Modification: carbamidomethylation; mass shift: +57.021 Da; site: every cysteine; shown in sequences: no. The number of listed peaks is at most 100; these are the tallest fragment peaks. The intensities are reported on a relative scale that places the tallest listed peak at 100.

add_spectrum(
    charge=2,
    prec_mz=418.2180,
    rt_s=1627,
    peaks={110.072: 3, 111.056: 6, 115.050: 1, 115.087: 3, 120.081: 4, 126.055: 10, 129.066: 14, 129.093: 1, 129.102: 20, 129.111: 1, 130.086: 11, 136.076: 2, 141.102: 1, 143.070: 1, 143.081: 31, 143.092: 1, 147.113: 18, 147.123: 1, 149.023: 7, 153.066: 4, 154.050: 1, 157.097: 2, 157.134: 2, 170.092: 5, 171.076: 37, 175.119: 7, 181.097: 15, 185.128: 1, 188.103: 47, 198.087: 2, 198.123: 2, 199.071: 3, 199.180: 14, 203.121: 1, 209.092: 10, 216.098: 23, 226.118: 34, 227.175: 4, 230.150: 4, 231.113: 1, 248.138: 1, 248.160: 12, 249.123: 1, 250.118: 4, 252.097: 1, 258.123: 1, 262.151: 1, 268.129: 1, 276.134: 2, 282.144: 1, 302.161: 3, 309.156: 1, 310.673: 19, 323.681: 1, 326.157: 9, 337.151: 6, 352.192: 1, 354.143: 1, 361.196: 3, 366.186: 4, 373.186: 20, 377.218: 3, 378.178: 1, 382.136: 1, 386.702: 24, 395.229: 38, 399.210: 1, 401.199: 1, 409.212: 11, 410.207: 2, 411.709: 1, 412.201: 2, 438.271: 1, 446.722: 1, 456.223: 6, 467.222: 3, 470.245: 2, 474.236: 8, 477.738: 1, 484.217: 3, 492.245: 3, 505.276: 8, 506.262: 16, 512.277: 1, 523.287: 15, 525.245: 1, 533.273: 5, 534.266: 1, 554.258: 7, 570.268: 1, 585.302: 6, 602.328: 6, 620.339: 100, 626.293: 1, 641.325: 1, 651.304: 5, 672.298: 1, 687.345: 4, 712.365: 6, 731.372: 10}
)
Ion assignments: y1 +K = 147.113, y2 +T = 248.160, y3 +F = 395.229, y4 +Q = 523.287, y5 +P = 620.339, y5²⁺ = 310.673, y6²⁺ +T = 361.196, b2 +NT = 216.098, y1-H2O = 129.102, y1-NH3 = 130.086, y2-H2O = 230.150, y3-H2O = 377.218, y4-H2O = 505.276, y4-NH3 = 506.262, y5-H2O = 602.328, y5-NH3²⁺ = 302.161, y6-H2O²⁺ = 352.192, b2-H2O = 198.087, b2-NH3 = 199.071, b5-H2O = 570.268, b6-NH3 = 672.298, a2 = 188.103, prec-H2O²⁺ = 409.212, PQ-CO internal = 198.123, PQ internal = 226.118, FT-H2O internal = 231.113, QF-CO internal = 248.138, FT internal = 249.123, QF internal = 276.134, PQF internal = 373.186, TPQF internal = 474.236, imm F = 120.081
Best hit: NTPQFTK (99%)
PTMs: none | Formula: C37H58N10O12 | Calculated monoisotopic mass: 834.4236 Da | Explained intensity: 57% | Cleavages seen: 6 of 6

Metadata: This one is from Homo sapiens. Peptides were generated by digestion with trypsin. Method used for fragmentation: HCD.